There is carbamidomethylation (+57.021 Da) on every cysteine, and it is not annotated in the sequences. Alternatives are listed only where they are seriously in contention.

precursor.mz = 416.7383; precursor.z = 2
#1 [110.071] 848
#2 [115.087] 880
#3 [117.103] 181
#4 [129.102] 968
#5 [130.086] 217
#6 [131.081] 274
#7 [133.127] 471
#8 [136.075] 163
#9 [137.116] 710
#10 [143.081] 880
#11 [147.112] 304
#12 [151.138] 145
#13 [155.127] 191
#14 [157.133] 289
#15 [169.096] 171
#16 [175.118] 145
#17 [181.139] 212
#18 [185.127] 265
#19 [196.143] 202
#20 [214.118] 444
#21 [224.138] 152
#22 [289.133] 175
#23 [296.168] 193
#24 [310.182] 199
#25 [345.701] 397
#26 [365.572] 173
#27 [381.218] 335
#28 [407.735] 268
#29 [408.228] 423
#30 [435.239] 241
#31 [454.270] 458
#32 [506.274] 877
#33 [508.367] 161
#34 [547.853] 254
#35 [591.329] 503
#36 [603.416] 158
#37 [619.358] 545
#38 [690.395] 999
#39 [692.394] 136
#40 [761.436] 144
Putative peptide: AAALACKK [0.99]
Mods: only the fixed ones; Formula: C35H65N11O10S; Theoretical neutral mass: 831.4637 Da; Error: -1.9 ppm; Protein match: ATP-dependent RNA helicase DHX30 (DHX30, Q7L2E3); Protein positions: 304-311; Taxon: Homo sapiens; Precursor neutral mass: 831.462 Da
Peaks accounted for:
  690.395 y6
  129.102 y1-H2O
  115.087 a2
  143.081 b2
  506.274 y4
  619.358 y5
  214.118 b3
  408.228 parent-NH3++
  345.701 y6++
  381.218 y7++
  147.112 y1
  157.133 int. AL-CO
  407.735 parent-H2O++
  185.127 int. AL
  435.239 y3
  130.086 y1-NH3
  310.182 y5++
  289.133 int. CK
  761.436 y7

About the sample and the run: Sample from Homo sapiens. Experimental condition: extract: whole proteome; method: triplex SILAC (light/medium/heavy), basic reversed-phase fractionation, Q Exactive; silac mix: light lenalidomide 1 uM, medium lenalidomide 10 uM, heavy DMSO; fraction: 11. Peptides were produced with trypsin as the protease. Fragmentation method: HCD.